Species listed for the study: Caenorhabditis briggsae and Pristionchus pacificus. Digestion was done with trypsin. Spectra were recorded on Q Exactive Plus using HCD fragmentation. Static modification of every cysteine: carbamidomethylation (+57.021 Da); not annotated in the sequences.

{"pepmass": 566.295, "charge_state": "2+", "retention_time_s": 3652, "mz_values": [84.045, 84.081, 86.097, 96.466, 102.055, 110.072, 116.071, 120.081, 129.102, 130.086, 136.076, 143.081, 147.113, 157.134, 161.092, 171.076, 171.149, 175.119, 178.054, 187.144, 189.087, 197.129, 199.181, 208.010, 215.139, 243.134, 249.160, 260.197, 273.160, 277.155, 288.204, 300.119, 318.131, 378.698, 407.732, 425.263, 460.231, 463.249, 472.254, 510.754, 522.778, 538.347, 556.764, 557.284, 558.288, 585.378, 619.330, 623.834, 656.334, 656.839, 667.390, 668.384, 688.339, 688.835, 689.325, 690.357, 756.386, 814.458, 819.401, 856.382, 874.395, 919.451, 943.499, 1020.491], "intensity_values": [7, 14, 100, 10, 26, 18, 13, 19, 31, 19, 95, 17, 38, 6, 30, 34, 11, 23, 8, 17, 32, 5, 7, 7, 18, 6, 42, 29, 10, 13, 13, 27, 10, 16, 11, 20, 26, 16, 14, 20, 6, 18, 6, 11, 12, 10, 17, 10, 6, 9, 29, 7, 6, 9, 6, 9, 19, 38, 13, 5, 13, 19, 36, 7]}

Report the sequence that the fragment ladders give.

The precursor's neutral mass is 1130.575 Da, given m/z 566.295 and charge 2+.

y ladder from the C-terminus, baseline water + proton = 19.018:
y1 175.119: +156.101 = R
y2 288.204: +113.085 = L/I
y3 425.263: +137.059 = H
y4 538.347: +113.084 = L/I
y5 667.390: +129.043 = E
y6 814.458: +147.068 = F
y7 943.499: +129.041 = E
Spacing between the final y ion and MH+: 188.08 = a gap consistent with S + T

b-ion series, N-terminus onward, starting at 1.007 (a proton):
b2 189.087: +188.080 = a gap consistent with G + M, or S + T
b3 318.131: +129.044 = E

So far the sequence reads <gap 188.080>EFELHLR, with masses in place of the unread parts. Mass does not tell L from I, so L stands for either.

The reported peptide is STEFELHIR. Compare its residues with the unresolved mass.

ST accounts for the 188.080 gap (calc. 188.080).
The whole peptide comes to 1130.572 Da, against 1130.575 measured.

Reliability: very high, 99%
Marked peaks: [(86.097, "imm L/I"), (814.458, "y6"), (943.499, "y7"), (171.076, "b2-18"), (189.087, "b2"), (161.092, "a2"), (667.390, "y5"), (300.119, "b3-18"), (102.055, "imm E"), (175.119, "y1"), (425.263, "y3"), (120.081, "imm F"), (110.072, "imm H"), (215.139, "EL-28 internal"), (538.347, "y4"), (463.249, "y7-18^2+"), (472.254, "y7^2+"), (288.204, "y2"), (407.732, "y6^2+"), (557.284, "precursor-18^2+"), (318.131, "b3"), (84.045, "imm E-18"), (522.778, "y8^2+"), (243.134, "EL internal")]